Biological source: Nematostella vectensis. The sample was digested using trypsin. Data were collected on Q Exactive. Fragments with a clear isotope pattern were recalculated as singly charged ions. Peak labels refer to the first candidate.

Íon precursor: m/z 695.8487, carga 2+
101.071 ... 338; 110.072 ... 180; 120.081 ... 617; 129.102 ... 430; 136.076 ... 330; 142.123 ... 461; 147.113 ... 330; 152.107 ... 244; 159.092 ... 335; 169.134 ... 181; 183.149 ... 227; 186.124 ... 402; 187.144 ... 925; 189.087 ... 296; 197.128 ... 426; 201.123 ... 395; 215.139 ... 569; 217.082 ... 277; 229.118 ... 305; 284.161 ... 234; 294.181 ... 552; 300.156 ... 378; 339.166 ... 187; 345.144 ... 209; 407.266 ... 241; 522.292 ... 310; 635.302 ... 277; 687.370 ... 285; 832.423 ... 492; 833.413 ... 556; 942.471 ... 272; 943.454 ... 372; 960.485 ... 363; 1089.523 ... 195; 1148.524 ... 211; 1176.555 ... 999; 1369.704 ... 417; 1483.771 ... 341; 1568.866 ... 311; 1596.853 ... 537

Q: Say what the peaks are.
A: imm Q at 101.071, imm F at 120.081, y1-H2O at 129.102, imm Y at 136.076, y1 at 147.113, a2 at 187.144, int(TS) at 189.087, b2-H2O at 197.128, int(DI-CO) at 201.123, b2 at 215.139, int(SE) at 217.082, int(DI) at 229.118, b3-H2O at 284.161, y2 at 294.181, y3 at 407.266, y4 at 522.292, y6 at 832.423, y7-H2O at 942.471, y7-NH3 at 943.454, y7 at 960.485, y8 at 1089.523, y9 at 1176.555

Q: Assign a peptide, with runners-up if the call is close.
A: LTSEQFYDIFK (confidence 0.99)

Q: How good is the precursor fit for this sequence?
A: Calculated m/z 695.8481 implies an error of +0.9 ppm.